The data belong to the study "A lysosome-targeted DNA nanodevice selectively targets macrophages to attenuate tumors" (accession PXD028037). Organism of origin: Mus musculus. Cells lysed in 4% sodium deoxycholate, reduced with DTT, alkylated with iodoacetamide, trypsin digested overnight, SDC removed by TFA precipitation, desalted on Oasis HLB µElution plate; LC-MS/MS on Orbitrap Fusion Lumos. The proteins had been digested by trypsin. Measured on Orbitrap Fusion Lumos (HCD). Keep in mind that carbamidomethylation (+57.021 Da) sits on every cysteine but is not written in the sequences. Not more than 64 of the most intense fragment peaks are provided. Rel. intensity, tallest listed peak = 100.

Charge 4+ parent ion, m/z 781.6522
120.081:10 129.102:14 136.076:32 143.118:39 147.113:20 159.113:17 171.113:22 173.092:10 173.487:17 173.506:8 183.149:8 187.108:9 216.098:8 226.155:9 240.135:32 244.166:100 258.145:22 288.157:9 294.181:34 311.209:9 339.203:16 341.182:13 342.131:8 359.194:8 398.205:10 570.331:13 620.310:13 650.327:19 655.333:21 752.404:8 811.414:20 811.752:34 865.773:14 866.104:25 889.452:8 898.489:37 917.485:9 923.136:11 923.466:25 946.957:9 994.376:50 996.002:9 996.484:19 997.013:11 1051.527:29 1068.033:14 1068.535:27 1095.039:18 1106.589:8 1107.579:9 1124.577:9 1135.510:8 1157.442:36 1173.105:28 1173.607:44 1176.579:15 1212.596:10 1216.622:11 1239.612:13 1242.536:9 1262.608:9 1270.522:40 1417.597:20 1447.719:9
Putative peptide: GISVTAYSPLGSPDRPSAKPEDPSLLEDPK (confident, 99%)
Mods: none; Molecular formula: C137H219N35O48; Theoretical neutral mass: 3122.5772 Da; Error: +0.8 ppm; Share of listed intensity explained: 63%; Source protein: Aldose reductase-related protein 2 (Akr1b8, P45377); Position in protein: 204-233; Measured neutral mass: 3122.580 Da; Residues the ladder does not order: G1-I2, G11-S12, P13-K19, P20-D22, P23-E27
Assigned peaks:
mz,ion
147.113,y1
244.166,y2
359.194,y3
898.489,y8
1239.612,y11
620.310,y11++
996.002,y18++
1068.033,y20++
1124.577,y21++
1173.105,y22++
1216.622,y23++
811.414,y23+++
865.773,y24+++
889.452,y25+++
923.136,y26+++
171.113,b2
258.145,b3
129.102,y1-H2O
226.155,y2-H2O
341.182,y3-H2O
996.484,y9-NH3
240.135,b3-H2O
339.203,b4-H2O
143.118,a2
159.113,int SV-CO
173.092,int TA
187.108,int SV
288.157,int SVT
342.131,int PED
655.333,int PSLLED
136.076,immonium Y
811.752,y23+++ M+1
866.104,y24+++ M+1
923.466,y26+++ M+1
1068.535,y20++ M+1
1173.607,y22++ M+1